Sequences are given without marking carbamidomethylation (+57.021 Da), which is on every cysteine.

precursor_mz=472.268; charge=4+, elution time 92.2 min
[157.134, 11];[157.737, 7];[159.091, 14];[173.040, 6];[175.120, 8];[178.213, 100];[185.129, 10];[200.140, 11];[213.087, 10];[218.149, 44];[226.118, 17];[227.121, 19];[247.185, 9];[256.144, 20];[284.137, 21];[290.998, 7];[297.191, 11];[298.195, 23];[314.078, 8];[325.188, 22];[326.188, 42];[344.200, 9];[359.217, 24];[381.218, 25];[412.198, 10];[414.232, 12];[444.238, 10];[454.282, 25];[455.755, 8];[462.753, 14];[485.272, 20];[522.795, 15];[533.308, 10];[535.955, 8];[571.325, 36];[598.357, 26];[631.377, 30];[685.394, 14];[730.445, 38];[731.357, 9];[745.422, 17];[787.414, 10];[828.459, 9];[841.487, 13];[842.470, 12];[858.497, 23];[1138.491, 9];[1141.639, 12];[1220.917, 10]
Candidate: LAKLGDFPWQVGIKDAK
Estimated confidence: 99%
Mods: none
Chemical formula: C89H140N22O23
Bonds covered: 9 of 16
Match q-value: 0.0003
Observed mass: 1885.043 Da
Order taken from the database: L1-A2, L4-D6, G12-D15, A16-K17
Assigned peaks:
218.149  y2
631.377  y6
730.445  y7
858.497  y8
522.795  y9 2+
1141.639  y10
571.325  y10 2+
381.218  y10 3+
787.414  y14 2+
185.129  b2
598.357  b6
745.422  b7
842.470  b8
200.140  y2-H2O
444.238  y4-NH3
841.487  y8-NH3
157.134  a2
412.198  PWQ internal
414.232  KLGD internal
159.091  immonium W

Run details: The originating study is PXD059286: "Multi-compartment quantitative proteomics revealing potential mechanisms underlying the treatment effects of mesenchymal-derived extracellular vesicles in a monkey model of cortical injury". The sample analysed here came from Macaca mulatta. Aged female rhesus monkeys received a cortical injury to the hand area of primary motor cortex and were given intravenous vehicle (PBS) or mesenchymal stromal cell-derived extracellular vesicles; brain tissue, CSF and plasma proteomes were profiled over time. These runs are depleted plasma collected 14 days after injury, before the second infusion, from six monkeys. Protein digestion was performed with trypsin. The fragmentation method was HCD, and the measurements were made on Orbitrap Fusion Lumos.